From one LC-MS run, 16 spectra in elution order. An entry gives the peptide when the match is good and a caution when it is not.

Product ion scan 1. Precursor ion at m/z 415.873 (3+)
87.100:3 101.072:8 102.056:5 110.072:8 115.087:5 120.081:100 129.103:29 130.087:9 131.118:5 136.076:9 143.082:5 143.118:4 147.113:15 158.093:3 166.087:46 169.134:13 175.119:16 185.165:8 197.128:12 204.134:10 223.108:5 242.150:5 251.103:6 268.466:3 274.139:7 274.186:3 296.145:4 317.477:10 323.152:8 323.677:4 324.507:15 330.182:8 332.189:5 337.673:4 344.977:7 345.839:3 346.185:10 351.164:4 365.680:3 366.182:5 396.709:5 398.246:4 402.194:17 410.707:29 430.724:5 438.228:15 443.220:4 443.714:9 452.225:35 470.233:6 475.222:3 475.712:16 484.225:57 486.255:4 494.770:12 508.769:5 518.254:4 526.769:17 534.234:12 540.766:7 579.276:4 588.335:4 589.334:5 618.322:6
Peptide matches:
1. KGDRPHEM[Oxidation]IF | 90%
Modifications: oxidation on M8
Fragment assignments: 120.081 F immonium; 484.225 b8++; 166.087 y1; 410.707 b7++; 402.194 b7-NH3++; 475.712 b8-NH3++; 346.185 b6++; 110.072 H immonium; 540.766 b9++; 102.056 E immonium; 337.673 b6-NH3++; 475.222 b8-H2O++

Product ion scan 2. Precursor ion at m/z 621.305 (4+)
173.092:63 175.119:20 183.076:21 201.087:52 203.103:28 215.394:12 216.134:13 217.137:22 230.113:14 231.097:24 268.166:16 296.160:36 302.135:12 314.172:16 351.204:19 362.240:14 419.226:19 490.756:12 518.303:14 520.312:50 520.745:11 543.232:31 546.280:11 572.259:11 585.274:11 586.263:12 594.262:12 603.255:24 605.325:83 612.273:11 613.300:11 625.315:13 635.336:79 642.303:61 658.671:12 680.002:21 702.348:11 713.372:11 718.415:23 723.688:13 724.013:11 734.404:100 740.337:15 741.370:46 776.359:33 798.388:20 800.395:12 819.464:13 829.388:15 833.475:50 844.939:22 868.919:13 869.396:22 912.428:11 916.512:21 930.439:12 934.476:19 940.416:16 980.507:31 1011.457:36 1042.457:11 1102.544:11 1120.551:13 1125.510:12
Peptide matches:
1. EALMTTVHAM[Oxidation]TATQM[Oxidation]VVDGTSKK | 98%
Modifications: oxidation on M10 and oxidation on M15
Fragment assignments: 734.404 y7; 635.336 y6; 173.092 a2; 201.087 b2; 833.475 y8; 520.312 y5; 296.160 b3-H2O; 980.507 y9; 183.076 b2-H2O; 916.512 y9-CH4SO; 680.002 y19+++; 314.172 b3; 362.240 y3; 868.919 y16++; 723.688 y20+++; 800.395 y15++; 490.756 y9++; 546.280 y10-NH3++

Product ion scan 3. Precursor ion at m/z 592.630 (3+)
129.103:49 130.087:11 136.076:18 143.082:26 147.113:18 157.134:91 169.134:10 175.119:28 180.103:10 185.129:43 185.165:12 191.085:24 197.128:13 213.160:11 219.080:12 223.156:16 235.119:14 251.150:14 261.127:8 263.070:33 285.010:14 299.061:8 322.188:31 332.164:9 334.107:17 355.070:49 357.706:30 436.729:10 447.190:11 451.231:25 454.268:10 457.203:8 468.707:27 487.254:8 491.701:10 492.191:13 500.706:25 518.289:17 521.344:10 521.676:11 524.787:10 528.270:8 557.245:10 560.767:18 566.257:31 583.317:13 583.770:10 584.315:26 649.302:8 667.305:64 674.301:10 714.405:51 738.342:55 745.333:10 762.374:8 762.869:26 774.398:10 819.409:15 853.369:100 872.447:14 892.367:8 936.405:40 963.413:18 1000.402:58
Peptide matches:
1. SMASKEEEAVPVKEEL | 90%
Modifications: none
Fragment assignments: 714.405 y6; 357.706 y6++; 191.085 a2; 963.413 b9; 518.289 y4; 219.080 b2; 892.367 b8

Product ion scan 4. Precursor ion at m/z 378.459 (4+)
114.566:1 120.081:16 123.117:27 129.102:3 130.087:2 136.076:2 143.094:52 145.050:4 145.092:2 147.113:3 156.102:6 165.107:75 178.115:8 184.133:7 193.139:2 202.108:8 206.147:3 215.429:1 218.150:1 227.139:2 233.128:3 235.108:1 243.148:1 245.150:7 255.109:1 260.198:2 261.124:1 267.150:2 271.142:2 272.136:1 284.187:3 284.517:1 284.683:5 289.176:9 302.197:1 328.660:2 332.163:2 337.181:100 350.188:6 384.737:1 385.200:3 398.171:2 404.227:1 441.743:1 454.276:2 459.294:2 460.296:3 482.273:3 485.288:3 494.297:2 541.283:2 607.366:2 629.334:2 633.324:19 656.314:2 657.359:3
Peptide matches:
1. DRPLFILDHQTR | 90%
Modifications: none
Fragment assignments: 120.081 F immonium; 482.273 b4; 385.200 y6++; 233.128 b4-NH3++; 541.283 y4; 271.142 y4++; 454.276 a4; 656.314 y5; 328.660 y5++; 629.334 b5; 255.109 b2-NH3; 272.136 b2; 404.227 y3; 441.743 y7++

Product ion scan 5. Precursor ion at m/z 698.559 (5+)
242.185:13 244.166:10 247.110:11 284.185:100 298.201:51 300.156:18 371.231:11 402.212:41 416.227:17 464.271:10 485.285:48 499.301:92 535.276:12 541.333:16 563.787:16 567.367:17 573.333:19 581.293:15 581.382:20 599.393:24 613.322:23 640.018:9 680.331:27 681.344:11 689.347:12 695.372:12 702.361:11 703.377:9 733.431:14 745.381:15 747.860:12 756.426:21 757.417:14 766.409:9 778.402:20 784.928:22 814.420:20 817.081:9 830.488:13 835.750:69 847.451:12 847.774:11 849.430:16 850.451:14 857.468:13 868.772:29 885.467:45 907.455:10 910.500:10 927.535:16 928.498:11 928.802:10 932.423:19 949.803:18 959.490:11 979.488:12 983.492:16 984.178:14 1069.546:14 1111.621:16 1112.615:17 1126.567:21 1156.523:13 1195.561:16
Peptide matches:
1. LKEAVTGGEVGDVHM[Oxidation]MHIVSRDPSPPPVNYIK | 45%
2. LKEAVTGGEVGDVHMM[Oxidation]HIVSRDPSPPPVNYIK | 45%
Fragment assignments (first sequence): 835.750 y22+++; 885.467 b9; 868.772 y23+++; 784.928 y14++; 756.426 b8; 778.402 y20+++; 300.156 internal-EAV; 949.803 y26+++; 1112.615 y10 isotope; 541.333 b5; 1111.621 y10; 983.492 y27+++; 927.535 y8; 745.381 y19+++; 733.431 y6; 830.488 y7; 242.185 b2; 371.231 b3; 910.500 y8-NH3; 464.271 y8++

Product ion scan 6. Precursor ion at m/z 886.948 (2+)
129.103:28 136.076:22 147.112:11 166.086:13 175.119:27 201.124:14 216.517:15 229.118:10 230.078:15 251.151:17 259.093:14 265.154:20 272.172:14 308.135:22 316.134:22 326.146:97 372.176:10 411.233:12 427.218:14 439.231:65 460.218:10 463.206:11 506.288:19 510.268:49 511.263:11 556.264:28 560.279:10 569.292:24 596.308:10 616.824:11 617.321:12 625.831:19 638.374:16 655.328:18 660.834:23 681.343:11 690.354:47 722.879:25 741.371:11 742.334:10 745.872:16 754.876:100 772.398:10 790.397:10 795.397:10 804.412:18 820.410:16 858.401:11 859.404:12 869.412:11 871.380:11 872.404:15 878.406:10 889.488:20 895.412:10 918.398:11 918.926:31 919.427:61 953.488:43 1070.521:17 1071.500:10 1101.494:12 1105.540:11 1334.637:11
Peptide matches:
1. TSHIAKPAM[Oxidation]PSLEEVF | 99%
Modifications: oxidation on M9
Fragment assignments: 754.876 b14++; 326.146 b3; 439.231 b4; 510.268 b5; 690.354 b13++; 953.488 b9; 556.264 internal-PSLEE; 569.292 b11++; 316.134 internal-PAM[Oxidation]; 308.135 b3-H2O; 889.488 b9-CH4SO; 265.154 y2; 625.831 b12++; 655.328 internal-PSLEEV; 804.412 b15++; 251.151 internal-HI; 745.872 b14-H2O++; 820.410 y7; 427.218 internal-PSLE; 259.093 internal-EE; 201.124 internal-SL; 166.086 y1; 411.233 a4; 617.321 b12-NH3++; 616.824 b12-H2O++; 681.343 b13-H2O++; 795.397 b15-H2O++; 229.118 internal-EV; 372.176 internal-LEE; 560.279 b11-H2O++

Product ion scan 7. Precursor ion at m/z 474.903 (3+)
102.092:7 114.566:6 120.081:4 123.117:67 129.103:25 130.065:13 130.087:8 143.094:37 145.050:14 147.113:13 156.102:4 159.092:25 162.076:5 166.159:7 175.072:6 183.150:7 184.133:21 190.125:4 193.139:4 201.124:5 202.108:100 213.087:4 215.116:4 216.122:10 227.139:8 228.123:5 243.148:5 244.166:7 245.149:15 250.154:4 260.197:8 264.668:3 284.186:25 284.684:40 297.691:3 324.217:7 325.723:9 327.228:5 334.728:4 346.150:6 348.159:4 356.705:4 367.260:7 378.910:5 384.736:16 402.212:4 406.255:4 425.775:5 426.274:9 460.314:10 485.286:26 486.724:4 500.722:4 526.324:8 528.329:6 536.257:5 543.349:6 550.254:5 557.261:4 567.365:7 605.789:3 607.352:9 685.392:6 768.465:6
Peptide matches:
1. DSKPDSWM[Oxidation]SLLK | 90%
Modifications: oxidation on M8
Fragment assignments: 159.092 W immonium; 129.103 y1-H2O; 147.113 y1; 460.314 y4; 607.352 y5; 260.197 y2; 130.087 y1-NH3; 543.349 y5-CH4SO; 175.072 a2

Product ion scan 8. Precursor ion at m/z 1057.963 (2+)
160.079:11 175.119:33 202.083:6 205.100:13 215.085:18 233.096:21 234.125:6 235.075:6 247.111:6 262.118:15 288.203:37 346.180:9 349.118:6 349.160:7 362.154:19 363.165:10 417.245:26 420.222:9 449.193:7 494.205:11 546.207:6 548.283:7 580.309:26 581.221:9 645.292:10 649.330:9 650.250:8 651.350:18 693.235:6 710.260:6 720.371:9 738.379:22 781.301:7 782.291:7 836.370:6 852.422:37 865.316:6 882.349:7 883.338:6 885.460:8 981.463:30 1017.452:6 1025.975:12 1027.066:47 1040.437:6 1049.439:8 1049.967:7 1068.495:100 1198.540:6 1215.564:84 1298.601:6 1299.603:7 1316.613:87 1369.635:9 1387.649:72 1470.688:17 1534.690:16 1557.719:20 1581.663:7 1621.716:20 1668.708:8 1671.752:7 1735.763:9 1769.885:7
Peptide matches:
1. MTFNSM[Oxidation]ATFSENSAYELR | 99%
Modifications: oxidation on M6
Fragment assignments: 1068.495 y9; 1316.613 y11; 1215.564 y10; 1387.649 y12; 852.422 y7; 288.203 y2; 175.119 y1; 981.463 y8; 580.309 y4; 417.245 y3; 738.379 y6; 233.096 b2; 1557.719 y14-CH4SO; 1621.716 y14; 362.154 b3-H2O; 215.085 b2-H2O; 651.350 y5; 1470.688 y13-CH4SO; 1534.690 y13; 262.118 internal-FN; 205.100 a2; 494.205 b4; 363.165 internal-TFN; 1735.763 y15; 1369.635 y12-H2O; 720.371 y6-H2O; 1049.439 parent-NH3++; 782.291 b7-NH3; 1671.752 y15-CH4SO; 882.349 b8-H2O; 781.301 b7-H2O; 1299.603 y11-H2O isotope; 235.075 internal-SM[Oxidation]; 1298.601 y11-H2O; 1198.540 y10-NH3; 202.083 internal-NS; 349.118 internal-NSM[Oxidation]; 234.125 internal-FN-CO; 710.260 b6-H2O; 883.338 b8-NH3

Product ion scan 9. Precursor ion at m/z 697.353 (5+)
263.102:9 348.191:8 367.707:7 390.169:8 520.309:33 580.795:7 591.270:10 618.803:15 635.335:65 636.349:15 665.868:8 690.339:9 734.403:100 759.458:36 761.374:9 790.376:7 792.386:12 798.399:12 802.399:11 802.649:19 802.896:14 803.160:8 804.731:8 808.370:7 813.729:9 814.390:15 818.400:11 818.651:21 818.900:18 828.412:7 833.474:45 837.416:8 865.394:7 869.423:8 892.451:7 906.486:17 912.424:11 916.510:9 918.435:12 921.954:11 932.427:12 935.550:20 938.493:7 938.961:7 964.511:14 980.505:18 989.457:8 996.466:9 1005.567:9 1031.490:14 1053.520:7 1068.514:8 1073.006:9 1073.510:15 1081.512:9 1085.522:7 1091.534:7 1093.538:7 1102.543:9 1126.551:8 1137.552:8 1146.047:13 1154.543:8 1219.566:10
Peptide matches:
1. VINDNFGIKEALM[Oxidation]TTVHAM[Oxidation]TATQMVVDGTSKK | 35%
2. VINDNFGIKEALM[Oxidation]TTVHAMTATQM[Oxidation]VVDGTSKK | 20%
3. VINDNFGIKEALMTTVHAM[Oxidation]TATQM[Oxidation]VVDGTSKK | 5%
4. other | 40%
Fragment assignments (first sequence): 734.403 y7; 635.335 y6; 833.474 y8; 520.309 y5; 964.511 y9; 792.386 y15++; 761.374 y21+++; 367.707 y7++

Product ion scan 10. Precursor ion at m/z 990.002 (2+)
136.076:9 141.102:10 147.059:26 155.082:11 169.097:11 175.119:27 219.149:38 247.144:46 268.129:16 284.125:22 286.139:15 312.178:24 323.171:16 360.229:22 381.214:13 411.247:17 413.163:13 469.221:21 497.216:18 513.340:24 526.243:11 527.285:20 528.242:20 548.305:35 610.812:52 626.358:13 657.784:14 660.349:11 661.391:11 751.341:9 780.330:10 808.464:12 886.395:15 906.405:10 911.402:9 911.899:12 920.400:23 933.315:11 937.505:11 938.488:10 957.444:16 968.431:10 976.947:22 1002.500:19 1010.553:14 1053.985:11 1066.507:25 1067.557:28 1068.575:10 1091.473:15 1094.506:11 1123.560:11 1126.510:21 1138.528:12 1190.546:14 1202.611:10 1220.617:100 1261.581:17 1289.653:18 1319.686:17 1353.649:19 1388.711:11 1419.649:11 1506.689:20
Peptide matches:
1. SPTIQVSSIGAIIDM[Oxidation]M[Oxidation]QR | 90%
Modifications: oxidation on M15 and oxidation on M16
Fragment assignments: 175.119 y1; 1066.507 y9; 527.285 b5; 1353.649 y12; 1002.500 y9-CH4SO; 1289.653 y12-CH4SO; 268.129 b3-H2O; 286.139 b3; 381.214 b4-H2O; 626.358 b6

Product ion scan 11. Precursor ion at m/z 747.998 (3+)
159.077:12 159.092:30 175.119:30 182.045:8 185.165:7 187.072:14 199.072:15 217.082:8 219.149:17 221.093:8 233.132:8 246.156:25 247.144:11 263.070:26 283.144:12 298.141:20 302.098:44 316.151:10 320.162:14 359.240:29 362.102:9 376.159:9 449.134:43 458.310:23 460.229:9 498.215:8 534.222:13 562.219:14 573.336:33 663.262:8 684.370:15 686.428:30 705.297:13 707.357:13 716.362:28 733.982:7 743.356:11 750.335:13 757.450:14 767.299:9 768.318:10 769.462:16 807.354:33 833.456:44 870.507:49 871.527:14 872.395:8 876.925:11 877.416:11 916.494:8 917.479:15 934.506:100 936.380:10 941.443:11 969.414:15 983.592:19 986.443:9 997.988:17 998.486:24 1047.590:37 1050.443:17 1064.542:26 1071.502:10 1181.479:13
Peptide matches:
1. ESVIGGFNWAMNEGPM[Oxidation]TEEK | 90%
Modifications: oxidation on M16
Fragment assignments: 807.354 y7; 159.092 W immonium; 298.141 b3-H2O; 1050.443 y9; 199.072 b2-H2O; 1181.479 y10; 750.335 y6; 743.356 y7-CH4SO; 316.151 b3; 768.318 y13-NH3++; 986.443 y9-CH4SO; 217.082 b2; 872.395 y8-CH4SO
Likely co-fragmented peptide: DADM[Oxidation]LTM[Oxidation]LDVLAR (2+), giving 175.119 y1; 187.072 b2; 246.156 y2; 302.098 b3; 359.240 y3; 449.134 b4; 458.310 y4; 562.219 b5; 573.336 y5; 663.262 b6; 833.456 y7; 934.506 y8; 1047.590 y9

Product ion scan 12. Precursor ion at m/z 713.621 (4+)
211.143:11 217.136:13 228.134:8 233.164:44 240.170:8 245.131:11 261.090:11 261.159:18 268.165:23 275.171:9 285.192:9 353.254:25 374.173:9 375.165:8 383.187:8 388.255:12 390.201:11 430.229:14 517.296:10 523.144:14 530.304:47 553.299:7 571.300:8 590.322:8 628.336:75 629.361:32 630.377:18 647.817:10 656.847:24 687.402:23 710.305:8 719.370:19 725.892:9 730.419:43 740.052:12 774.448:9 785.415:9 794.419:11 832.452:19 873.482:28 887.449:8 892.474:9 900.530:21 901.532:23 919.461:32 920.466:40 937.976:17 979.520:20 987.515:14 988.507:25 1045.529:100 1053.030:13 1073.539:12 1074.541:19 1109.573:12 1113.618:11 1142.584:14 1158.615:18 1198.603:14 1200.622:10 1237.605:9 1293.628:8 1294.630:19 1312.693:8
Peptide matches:
1. FIEMILMVTADHGPAVSGAHNTIVTAR | 90%
Modifications: none
Fragment assignments: 233.164 a2; 261.159 b2; 937.976 y19++; 987.515 y20++; 1053.030 y21++; 1109.573 y22++; 740.052 y22+++; 390.201 b3; 794.419 y16++; 725.892 y15++; 774.448 y7; 785.415 y16-H2O++; 887.449 y18++

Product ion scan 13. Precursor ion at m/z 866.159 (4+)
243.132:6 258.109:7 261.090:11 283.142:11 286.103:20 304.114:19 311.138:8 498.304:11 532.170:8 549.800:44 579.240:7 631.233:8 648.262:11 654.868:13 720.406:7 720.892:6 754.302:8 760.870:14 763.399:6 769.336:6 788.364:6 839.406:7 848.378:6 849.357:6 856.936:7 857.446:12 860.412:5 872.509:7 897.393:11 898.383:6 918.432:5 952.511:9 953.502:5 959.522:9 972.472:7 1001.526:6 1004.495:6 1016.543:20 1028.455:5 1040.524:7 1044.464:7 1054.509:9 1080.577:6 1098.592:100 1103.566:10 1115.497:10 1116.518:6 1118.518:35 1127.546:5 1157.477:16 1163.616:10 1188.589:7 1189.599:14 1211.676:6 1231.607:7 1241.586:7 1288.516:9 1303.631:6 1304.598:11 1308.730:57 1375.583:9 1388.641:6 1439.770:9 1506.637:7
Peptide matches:
1. SSEMNVAFPKPDSDEQMEMPIPEQFVHTIK | 90%
Modifications: none
Fragment assignments: 1098.592 y9; 1308.730 y11; 549.800 y9++; 286.103 b3-H2O; 304.114 b3; 654.868 y11++; 261.090 internal-EM; 648.262 b6; 498.304 y4; 1439.770 y12; 532.170 b5-NH3; 631.233 b6-NH3; 1241.586 y21-NH3++; 258.109 internal-EQ; 1080.577 y9-H2O; 1211.676 y10

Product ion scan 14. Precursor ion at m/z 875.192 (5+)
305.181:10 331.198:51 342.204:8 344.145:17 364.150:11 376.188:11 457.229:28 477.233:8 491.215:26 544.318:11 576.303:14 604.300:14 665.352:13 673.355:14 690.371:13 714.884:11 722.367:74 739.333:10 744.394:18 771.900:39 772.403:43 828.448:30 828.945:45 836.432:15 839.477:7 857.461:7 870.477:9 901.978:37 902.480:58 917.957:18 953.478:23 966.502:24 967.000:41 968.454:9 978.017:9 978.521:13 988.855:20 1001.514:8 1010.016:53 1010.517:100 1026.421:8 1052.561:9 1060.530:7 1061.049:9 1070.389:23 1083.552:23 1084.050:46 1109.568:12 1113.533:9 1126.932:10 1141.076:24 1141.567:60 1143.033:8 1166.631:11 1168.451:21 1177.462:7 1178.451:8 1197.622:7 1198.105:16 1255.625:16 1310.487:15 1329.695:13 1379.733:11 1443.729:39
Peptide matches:
1. M[Oxidation]HDNWQYGFDPHDDSDYLTIAYNEVYNNVNHGIIASK | 90%
Modifications: oxidation on M1
Fragment assignments: 1010.517 y18++ isotope; 1010.016 y18++; 953.478 y17++; 1070.389 b17++; 1168.451 b19-H2O++; 988.855 b16++; 917.957 y16++; 1310.487 b10; 836.432 y15++; 665.352 y12++; 1329.695 y12; 714.884 y13++; 1166.631 y11; 305.181 y3; 1126.932 b18++; 1001.514 y18-NH3++; 1178.451 b9-NH3; 1060.530 y19++; 1177.462 b19++; 839.477 y8
Likely co-fragmented peptide: IDIDFSEFIVPGAAVM[Oxidation]REEGVPSK (3+), giving 331.198 y3; 342.204 b3; 457.229 b4; 604.300 b5; 1443.729 y14

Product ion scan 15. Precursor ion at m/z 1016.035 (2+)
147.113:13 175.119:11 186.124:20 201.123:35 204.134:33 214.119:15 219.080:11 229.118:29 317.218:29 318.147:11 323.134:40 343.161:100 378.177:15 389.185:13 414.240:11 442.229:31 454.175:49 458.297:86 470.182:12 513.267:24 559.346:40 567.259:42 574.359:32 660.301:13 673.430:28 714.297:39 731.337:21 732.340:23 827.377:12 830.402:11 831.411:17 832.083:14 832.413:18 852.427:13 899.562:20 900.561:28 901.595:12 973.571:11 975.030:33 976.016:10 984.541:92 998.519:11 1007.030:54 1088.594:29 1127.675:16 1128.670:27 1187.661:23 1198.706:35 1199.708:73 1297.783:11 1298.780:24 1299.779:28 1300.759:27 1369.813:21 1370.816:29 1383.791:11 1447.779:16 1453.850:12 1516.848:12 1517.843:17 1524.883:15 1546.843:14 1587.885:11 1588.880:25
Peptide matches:
1. QPGGMLM[Oxidation]LVDNSVVGSIIGK | 99%
Modifications: oxidation on M7
Fragment assignments: 1007.030 parent-H2O++; 454.175 b5-NH3; 567.259 b6-NH3; 323.134 b4-NH3; 714.297 b7-NH3; 204.134 y2; 574.359 y6; 442.229 internal-LVDN; 1088.594 y11; 317.218 y3; 673.430 y7; 1300.759 y13; 1187.661 y12; 186.124 y2-H2O; 1447.779 y14; 147.113 y1; 827.377 b8-NH3; 973.571 y10; 1383.791 y14-CH4SO

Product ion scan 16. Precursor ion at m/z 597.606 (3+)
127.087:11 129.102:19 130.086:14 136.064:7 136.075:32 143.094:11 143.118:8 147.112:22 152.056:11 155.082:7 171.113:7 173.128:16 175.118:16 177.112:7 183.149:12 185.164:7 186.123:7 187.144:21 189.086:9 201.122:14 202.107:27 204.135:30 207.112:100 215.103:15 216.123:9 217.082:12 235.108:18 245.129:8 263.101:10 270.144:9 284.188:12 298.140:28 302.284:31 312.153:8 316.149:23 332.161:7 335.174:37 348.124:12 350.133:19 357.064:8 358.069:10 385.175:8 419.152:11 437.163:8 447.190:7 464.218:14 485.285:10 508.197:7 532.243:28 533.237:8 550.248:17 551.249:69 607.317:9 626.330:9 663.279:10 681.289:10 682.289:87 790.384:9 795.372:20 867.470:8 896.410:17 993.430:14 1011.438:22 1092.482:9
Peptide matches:
1. SFDSLMVDTLMSEMGK | 99%
Modifications: none
Fragment assignments: 207.112 a2; 682.289 y6; 551.249 y5; 335.174 y3; 204.135 y2; 532.243 b5-H2O; 298.140 internal-DSL-H2O; 316.149 internal-DSL; 147.112 y1; 1011.438 y9; 795.372 y7; 129.102 y1-H2O; 350.133 b3; 235.108 b2; 896.410 y8; 550.248 b5; 173.128 internal-SL-CO; 215.103 internal-VD; 993.430 y9-H2O; 201.122 internal-SL; 130.086 y1-NH3; 464.218 y4; 348.124 internal-MSE; 217.082 internal-DT; 419.152 b4-H2O; 681.289 b6; 663.279 b6-H2O; 263.101 internal-FD; 189.086 internal-DT-CO; 533.237 y5-H2O; 245.129 internal-LM; 437.163 b4; 332.161 internal-SLM; 447.190 y4-NH3; 186.123 y2-H2O

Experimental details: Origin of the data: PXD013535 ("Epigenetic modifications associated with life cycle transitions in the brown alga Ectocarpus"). The biological material was derived from Ectocarpus siliculosus. Experimental condition: strain: Ec32; material: histones from isolated nuclei; extract: acid-extracted histones, SDS-PAGE gel band, protease digest. Proteins were digested with trypsin. Acquisition details: instrument Q Exactive HF-X, fragmentation HCD.